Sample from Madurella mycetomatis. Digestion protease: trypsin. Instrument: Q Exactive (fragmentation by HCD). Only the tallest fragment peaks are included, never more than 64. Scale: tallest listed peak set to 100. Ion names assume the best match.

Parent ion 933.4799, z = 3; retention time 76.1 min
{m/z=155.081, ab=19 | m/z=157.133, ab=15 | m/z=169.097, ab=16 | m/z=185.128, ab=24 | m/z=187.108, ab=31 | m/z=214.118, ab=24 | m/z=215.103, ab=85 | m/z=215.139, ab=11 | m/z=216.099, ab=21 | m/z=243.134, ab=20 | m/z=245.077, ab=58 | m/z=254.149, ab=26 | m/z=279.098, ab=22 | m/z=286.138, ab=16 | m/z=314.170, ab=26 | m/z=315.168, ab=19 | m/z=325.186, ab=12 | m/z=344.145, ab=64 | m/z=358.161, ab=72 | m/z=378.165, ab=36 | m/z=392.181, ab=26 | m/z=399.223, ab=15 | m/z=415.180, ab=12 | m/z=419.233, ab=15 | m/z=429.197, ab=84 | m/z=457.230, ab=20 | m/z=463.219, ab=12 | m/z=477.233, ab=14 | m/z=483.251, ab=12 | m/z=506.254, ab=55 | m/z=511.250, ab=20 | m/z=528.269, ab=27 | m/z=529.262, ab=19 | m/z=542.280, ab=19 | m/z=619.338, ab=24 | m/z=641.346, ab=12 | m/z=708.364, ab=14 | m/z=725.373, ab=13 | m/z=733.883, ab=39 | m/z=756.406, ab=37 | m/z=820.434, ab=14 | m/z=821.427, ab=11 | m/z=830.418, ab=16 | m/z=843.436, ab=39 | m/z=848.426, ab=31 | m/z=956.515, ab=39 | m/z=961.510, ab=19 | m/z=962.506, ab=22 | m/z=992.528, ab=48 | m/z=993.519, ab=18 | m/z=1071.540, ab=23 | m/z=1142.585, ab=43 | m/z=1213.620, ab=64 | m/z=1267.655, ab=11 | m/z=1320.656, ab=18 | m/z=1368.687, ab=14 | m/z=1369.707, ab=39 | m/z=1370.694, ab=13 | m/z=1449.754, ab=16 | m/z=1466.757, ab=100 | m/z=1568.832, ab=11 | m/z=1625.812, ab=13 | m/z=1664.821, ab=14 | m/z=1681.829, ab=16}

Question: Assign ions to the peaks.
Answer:
y4+ 419.233
y5+ 506.254
y6+ 619.338
y7+ 756.406
y8+ 843.436
y9+ 956.515
y10+ 1071.540
y11+ 1142.585
y12+ 1213.620
y14+ 1369.707
y15+ 1466.757
y15++ 733.883
y17+ 1681.829
b2+ 215.103
b3+ 344.145
b4+ 457.230
b5+ 528.269
b6+ 641.346
y3-NH3+ 315.168
y15-NH3+ 1449.754
y15-NH3++ 725.373
y17-NH3+ 1664.821
a2+ 187.108
int PG 155.081
int LA-CO 157.133
int LA 185.128
int VN 214.118
int EL-CO 215.139
int NT 216.099
int EL 243.134
int DE 245.077
int PGV 254.149
int YD 279.098
int ELA 314.170
int PGVA 325.186
int DEL 358.161
int YDV 378.165
int LYD 392.181
int DELA 429.197
int ALYD 463.219
int YDVV 477.233
int PGVAAD 511.250

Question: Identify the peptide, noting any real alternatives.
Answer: VDELALYDVVNTPGVAADLSHISSNAK (99%)